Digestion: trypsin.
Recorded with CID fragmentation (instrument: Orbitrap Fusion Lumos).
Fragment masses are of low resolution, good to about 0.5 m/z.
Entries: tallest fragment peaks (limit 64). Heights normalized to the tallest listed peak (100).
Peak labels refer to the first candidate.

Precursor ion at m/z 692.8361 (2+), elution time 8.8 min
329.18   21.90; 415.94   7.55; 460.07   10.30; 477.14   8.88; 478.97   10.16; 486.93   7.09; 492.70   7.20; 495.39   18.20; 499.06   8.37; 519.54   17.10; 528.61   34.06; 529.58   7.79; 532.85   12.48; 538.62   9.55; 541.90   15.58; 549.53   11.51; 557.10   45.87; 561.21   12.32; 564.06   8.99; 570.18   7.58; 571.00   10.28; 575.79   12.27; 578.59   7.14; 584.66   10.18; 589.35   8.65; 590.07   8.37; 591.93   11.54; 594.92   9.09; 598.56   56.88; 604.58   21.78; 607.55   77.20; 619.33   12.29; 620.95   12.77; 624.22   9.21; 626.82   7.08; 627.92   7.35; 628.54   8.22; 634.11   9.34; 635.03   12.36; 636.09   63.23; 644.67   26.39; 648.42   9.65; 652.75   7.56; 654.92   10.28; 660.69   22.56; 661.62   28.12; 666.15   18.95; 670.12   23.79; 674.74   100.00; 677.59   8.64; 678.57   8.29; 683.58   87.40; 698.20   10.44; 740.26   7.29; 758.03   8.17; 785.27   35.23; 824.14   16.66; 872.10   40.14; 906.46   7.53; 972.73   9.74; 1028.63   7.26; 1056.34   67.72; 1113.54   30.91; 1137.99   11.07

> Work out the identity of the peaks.
y3 or b4 329.18, y4 460.07, y10++ or b11++ 528.61, y11++ or b12++ 557.10, y5 561.21, y12++ 607.55, y13++ 636.09, precursor-H2O++ 683.58, y6 698.20, y7 785.27, b9 824.14, y8 872.10, y10 or b11 1056.34, y11 1113.54

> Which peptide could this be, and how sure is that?
IGTGPSSSHTMGPR, confident

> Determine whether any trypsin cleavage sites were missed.
No, none.

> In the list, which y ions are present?
y4, y5, y6, y7, y8, y11, y12 and y13.

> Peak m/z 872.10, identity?
You are looking at y8 at m/z 872.10, which corresponds to the last 8 residues (SSHTMGPR), charge 1+.